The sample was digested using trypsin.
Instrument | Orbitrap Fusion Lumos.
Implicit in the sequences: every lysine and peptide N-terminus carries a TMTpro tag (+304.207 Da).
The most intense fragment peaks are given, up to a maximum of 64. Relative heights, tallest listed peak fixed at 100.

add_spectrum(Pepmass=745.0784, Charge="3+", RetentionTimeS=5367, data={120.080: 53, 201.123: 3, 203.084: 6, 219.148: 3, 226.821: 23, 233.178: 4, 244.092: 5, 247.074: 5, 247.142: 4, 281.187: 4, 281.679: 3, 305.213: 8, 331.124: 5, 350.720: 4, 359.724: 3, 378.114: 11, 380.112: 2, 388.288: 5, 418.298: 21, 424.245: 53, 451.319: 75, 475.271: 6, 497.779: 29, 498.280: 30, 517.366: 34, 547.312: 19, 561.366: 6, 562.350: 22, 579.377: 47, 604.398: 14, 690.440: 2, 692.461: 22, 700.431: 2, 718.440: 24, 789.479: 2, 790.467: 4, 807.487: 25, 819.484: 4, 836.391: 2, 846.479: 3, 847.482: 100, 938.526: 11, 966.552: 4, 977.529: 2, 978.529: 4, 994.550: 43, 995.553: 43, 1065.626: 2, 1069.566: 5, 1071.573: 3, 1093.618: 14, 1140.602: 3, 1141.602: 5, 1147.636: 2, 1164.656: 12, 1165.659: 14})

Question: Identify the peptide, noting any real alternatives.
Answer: LVSNEFVAMMDLQK, high

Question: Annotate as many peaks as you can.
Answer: 451.32 y(1), 579.38 y(2), 692.46 y(3), 807.49 y(4), 938.53 y(5), 1069.57 y(6), 1140.60 y(7), 418.30 b(1), 517.37 b(2), 604.40 b(3), 718.44 b(4), 847.48 b(5), 994.55 b(6), 1093.62 b(7), 1164.66 b(8), 561.37 y(2)-H2O, 562.35 y(2)-NH3, 281.68 y(2)-NH3^2, 789.48 y(4)-H2O, 790.47 y(4)-NH3, 700.43 b(4)-H2O, 977.53 b(6)-NH3, 1147.64 b(8)-NH3, 690.44 a(4), 819.48 a(5), 966.55 a(6), 1065.63 a(7), 203.08 int AM, 219.15 int FV-CO, 244.09 int NE, 247.07 int MD, 247.14 int FV, 331.12 int SNE, 378.11 int MMD, 120.08 F immonium, 305.21 intact tag, 995.55 b(6) isotope, 1165.66 b(8) isotope

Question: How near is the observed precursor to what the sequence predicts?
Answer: Error -0.4 ppm vs. calculated m/z 745.0787.

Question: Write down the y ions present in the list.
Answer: y1, y2, y3, y4, y5, y6 and y7.

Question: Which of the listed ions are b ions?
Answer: b1, b2, b3, b4, b5, b6, b7 and b8.